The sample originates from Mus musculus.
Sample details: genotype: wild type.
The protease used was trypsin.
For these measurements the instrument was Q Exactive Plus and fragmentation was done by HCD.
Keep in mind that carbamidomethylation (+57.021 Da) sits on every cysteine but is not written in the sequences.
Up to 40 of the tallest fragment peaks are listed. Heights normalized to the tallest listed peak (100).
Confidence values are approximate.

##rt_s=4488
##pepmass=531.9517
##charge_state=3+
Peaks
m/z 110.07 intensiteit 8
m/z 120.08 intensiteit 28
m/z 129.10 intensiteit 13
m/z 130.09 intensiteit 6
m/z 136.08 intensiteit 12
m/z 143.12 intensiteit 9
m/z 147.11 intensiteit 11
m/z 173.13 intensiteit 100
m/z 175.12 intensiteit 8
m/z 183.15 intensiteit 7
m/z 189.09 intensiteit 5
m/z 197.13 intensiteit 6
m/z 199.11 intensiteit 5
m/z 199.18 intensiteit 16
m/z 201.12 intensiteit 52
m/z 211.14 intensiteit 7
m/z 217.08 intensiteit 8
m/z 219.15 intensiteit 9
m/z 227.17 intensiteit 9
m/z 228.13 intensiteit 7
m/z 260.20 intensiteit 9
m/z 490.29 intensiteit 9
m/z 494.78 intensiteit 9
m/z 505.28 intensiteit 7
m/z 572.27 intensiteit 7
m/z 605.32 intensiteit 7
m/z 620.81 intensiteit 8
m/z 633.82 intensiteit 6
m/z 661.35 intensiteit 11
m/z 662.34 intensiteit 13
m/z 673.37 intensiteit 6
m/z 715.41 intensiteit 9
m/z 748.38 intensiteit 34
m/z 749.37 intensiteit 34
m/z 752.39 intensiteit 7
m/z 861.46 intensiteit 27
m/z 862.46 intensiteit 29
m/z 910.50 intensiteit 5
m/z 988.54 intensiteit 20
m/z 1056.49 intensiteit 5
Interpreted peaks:
147.11  y1
1056.49  y8
633.82  y10^2+
227.17  b2
129.10  y1-H2O
130.09  y1-NH3
199.18  a2
110.07  Imm-H
Match: ILTPLLQQDCHQK, good
Modified residues: only the fixed ones | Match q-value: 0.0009 | Source protein: CD81 antigen (Cd81, P35762) | Location: 181-193 | Observed mass: 1592.833 Da | Termini: one end was not made by the enzyme